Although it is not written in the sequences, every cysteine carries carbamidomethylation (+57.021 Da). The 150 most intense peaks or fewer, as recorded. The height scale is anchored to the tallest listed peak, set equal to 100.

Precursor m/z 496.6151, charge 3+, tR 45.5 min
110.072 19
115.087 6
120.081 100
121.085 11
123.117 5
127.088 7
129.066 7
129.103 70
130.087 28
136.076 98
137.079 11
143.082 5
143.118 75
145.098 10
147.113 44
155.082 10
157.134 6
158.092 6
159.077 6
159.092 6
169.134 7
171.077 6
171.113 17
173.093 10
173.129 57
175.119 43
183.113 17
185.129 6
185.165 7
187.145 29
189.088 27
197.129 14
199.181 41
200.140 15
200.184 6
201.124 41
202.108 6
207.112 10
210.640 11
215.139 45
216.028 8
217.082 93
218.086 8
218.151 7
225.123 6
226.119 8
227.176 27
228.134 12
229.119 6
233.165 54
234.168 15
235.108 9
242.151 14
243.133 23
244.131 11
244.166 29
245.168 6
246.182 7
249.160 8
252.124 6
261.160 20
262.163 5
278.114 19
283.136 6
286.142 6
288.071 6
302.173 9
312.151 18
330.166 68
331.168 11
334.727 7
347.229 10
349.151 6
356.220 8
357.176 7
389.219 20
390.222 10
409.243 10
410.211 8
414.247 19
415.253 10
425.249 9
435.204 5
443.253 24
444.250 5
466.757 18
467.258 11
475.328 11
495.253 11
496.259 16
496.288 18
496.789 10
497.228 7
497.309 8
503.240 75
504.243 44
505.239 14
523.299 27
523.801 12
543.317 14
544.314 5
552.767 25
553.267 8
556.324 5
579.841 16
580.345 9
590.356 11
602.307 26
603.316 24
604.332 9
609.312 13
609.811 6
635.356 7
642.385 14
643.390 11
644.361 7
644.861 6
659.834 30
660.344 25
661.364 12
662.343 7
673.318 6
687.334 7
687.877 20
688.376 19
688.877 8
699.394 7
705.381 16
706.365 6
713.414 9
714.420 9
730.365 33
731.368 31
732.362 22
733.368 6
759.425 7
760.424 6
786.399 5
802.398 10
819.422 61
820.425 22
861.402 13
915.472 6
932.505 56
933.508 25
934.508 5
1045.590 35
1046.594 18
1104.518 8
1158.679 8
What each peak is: y(1)-18 (129.103), y(1)-17 (130.087), y(1) (147.113), a(2) (173.129), b(2)-18 (183.113), b(2) (201.124), y(2) (246.182), a(3) (302.173), b(3) (330.166), b(3)+i (331.168), y(3) (347.229), internal EIL (356.220), y(7)^2 (410.211), a(4) (415.253), b(4) (443.253), y(8)^2 (466.757), y(8)^2+i (467.258), y(4) (475.328), y(9)^2 (523.299), y(9)^2+i (523.801), y(10)^2 (579.841), y(10)^2+i (580.345), y(5) (590.356), y(11)-18^2 (635.356), y(11)^2 (644.361), y(11)^2+i (644.861), y(12)^2 (687.877), y(12)^2+i (688.376), y(12)^2+2i (688.877), y(6) (705.381), y(7)-17 (802.398), y(7) (819.422), y(7)+i (820.425), y(8)-17 (915.472), y(8) (932.505), y(8)+i (933.508), y(8)+2i (934.508), y(9) (1045.590), y(9)+i (1046.594), y(10) (1158.679)
Call: ISEILLNDDKTVK
Confidence in the match: confident
Mods: none | Elemental formula: C65H114N16O23 | Monoisotopic mass: 1486.8243 Da | Explained intensity: 32% | Bonds covered: 12 of 12 | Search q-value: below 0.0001 | Measured neutral mass: 1486.823 Da | Order not fixed by the main ion series: none

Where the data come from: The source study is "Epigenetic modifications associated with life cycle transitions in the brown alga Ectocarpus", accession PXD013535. The analysed material came from Ectocarpus siliculosus. Conditions of this sample: strain: Ec32; material: histones from isolated nuclei; extract: acid-extracted histones, SDS-PAGE gel band, protease digest. Proteolytic enzyme: trypsin. The measurements used Q Exactive HF-X as the mass spectrometer and HCD for fragmentation.